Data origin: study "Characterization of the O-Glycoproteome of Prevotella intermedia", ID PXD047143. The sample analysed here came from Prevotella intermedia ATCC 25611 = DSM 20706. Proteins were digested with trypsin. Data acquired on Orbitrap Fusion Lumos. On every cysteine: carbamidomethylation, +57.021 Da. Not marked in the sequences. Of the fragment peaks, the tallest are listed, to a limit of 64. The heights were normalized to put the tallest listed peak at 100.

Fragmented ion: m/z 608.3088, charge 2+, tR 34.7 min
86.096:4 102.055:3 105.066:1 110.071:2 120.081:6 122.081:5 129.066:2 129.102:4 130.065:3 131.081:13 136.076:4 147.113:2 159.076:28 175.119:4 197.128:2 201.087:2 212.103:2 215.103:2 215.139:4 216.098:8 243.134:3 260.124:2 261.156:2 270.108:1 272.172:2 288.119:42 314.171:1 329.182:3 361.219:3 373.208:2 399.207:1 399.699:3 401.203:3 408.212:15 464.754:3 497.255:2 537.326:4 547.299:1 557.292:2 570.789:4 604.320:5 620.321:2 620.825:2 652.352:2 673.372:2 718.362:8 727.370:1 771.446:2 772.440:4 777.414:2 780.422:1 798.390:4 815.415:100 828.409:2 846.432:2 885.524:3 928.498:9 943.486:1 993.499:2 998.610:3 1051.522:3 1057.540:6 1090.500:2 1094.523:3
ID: SAELPNGWSVR, 0.99
Calculated monoisotopic mass: 1214.6044 Da
Precursor error: -1.1 ppm
Backbone bonds with an ion: 8 of 10
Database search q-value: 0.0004
Measured neutral mass: 1214.603 Da
Termini: one end was not made by the enzyme
Residues the ladder does not order: S1-A2, S9-V10
Fragment ions: 175.12 [y1] | 361.22 [y3] | 547.30 [y4] | 604.32 [y5] | 718.36 [y6] | 815.42 [y7] | 408.21 [y7++] | 928.50 [y8] | 464.75 [y8++] | 1057.54 [y9] | 159.08 [b2] | 288.12 [b3] | 401.20 [b4] | 798.39 [y7-NH3] | 399.21 [y7-H2O++] | 399.70 [y7-NH3++] | 270.11 [b3-H2O] | 131.08 [a2] | 260.12 [a3] | 373.21 [a4] | 201.09 [internal AE] | 212.10 [internal PN] | 215.14 [internal EL-CO] | 243.13 [internal EL] | 314.17 [internal AEL] | 86.10 [immonium L/I] | 102.06 [immonium E]